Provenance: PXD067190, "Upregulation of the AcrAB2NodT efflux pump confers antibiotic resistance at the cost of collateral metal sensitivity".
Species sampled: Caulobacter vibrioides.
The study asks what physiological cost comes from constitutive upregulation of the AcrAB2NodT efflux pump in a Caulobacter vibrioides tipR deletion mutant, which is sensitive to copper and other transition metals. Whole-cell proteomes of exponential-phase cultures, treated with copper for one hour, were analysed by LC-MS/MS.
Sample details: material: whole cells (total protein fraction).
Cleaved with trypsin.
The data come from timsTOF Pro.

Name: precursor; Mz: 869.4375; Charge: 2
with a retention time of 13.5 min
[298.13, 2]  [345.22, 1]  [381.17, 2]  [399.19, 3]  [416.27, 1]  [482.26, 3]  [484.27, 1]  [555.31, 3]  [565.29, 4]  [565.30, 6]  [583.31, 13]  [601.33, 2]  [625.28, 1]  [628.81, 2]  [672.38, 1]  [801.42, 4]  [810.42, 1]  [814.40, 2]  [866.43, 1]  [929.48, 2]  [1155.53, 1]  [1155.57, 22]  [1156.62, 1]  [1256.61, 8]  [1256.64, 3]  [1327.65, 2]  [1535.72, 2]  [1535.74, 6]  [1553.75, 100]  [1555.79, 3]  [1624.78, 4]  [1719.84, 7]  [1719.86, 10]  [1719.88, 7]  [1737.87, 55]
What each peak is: y(3)+ at 345.22; internal PEAT at 399.19; b(5)+ at 482.26; a(6)+ at 555.31; b(6)-H2O+ at 565.30; b(6)+ at 583.31; internal PEATPE at 625.28; y(13)++ at 628.81; y(7)+ at 672.38; y(8)+ at 801.42; b(9)+ at 866.43; y(10)+ at 929.48; y(12)+ at 1155.57; y(13)+ at 1256.61; y(14)+ at 1327.65; y(16)-H2O+ at 1535.74; y(16)+ at 1553.75; y(17)+ at 1624.78; prec+ at 1737.87
Candidate sequences:
#1 IAPEATPEGAEAGQAGIR	0.99
Precursor error: -5.1 ppm; Backbone bonds with an ion: 10 of 17; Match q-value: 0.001; From protein: Protein-export protein SecB (secB, Q9A224); Location: 5-22; Species: Caulobacter vibrioides; Cleavage: one end was not made by the enzyme